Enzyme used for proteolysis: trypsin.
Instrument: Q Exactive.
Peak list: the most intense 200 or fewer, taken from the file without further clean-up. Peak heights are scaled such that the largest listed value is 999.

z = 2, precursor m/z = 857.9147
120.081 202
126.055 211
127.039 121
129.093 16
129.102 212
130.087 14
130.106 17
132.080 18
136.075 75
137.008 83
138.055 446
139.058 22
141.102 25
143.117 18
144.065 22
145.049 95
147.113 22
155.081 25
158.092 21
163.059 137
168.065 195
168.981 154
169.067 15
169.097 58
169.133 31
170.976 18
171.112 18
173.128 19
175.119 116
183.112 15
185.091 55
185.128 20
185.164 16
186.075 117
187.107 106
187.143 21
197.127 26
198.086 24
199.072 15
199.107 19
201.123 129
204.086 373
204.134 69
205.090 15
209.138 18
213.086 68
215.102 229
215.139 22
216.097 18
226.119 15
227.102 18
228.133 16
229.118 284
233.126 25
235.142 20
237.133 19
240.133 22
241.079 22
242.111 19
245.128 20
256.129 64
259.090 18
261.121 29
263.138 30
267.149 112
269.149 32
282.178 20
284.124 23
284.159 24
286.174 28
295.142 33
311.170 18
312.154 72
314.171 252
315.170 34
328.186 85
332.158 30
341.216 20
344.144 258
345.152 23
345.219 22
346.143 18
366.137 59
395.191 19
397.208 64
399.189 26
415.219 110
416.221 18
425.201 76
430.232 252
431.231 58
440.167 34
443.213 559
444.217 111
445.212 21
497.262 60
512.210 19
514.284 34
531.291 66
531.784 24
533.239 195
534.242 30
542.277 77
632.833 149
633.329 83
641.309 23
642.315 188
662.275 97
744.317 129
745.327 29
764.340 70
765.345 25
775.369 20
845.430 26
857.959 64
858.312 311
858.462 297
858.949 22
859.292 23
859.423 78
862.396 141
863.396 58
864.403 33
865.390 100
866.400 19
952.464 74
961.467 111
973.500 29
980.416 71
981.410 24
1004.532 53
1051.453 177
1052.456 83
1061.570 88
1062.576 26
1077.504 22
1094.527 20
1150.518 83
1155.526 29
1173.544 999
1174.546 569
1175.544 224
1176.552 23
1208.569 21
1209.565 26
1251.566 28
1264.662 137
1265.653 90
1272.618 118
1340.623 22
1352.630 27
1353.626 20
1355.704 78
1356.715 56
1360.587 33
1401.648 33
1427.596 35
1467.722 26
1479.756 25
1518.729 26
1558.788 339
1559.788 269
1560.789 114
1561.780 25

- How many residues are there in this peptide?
  Length: 16 residues.

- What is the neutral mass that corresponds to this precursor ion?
  It comes to 1713.815 Da, via (m/z − 1.00728) × 2.

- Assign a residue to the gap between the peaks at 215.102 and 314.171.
  Spacing 99.069 -> valine (V), residue mass 99.068.

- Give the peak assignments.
  y1 at 147.11, y2 at 204.13, y4 at 430.23, y5 at 533.24, y6 at 662.28, y7 at 775.37, y8 at 862.40, y9 at 961.47, y11 at 1173.54, y12 at 1272.62, y13 at 1401.65, b2 at 215.10, b3 at 314.17, b4 at 443.21, b5 at 542.28, y1-H2O at 129.10, y1-NH3 at 130.09, y3-H2O at 315.17, y11-H2O at 1155.53, b4-H2O at 425.20, a2 at 187.11, a3 at 286.17, a4 at 415.22, a5 at 514.28, internal PEG at 284.12, internal VPD at 312.15, internal VEV at 328.19, internal DVE at 344.14, internal LEC at 346.14, internal PDVS at 399.19, internal PDVSLE at 641.31, y1-H2O M+1 at 130.11, a4 M+1 at 416.22, y4 M+1 at 431.23, b4 M+1 at 444.22, y5 M+1 at 534.24, y8 M+1 at 863.40, y8 M+2 at 864.40, y11 M+1 at 1174.55, y11 M+2 at 1175.54, y11 M+3 at 1176.55

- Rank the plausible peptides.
  VDVEVPDVSLECPEGK
Confidence in the match: 99%
Other possibilities: none found

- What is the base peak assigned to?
  That peak, m/z 1173.544, is y11: the last 11 residues (PDVSLECPEGK), charge 1+.

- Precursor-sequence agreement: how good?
  Theoretical m/z 857.9138; mass error +1.0 ppm.

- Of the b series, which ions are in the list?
  b2, b3, b4 and b5.

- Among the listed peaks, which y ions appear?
  y1, y2, y4, y5, y6, y7, y8, y9, y11, y12 and y13.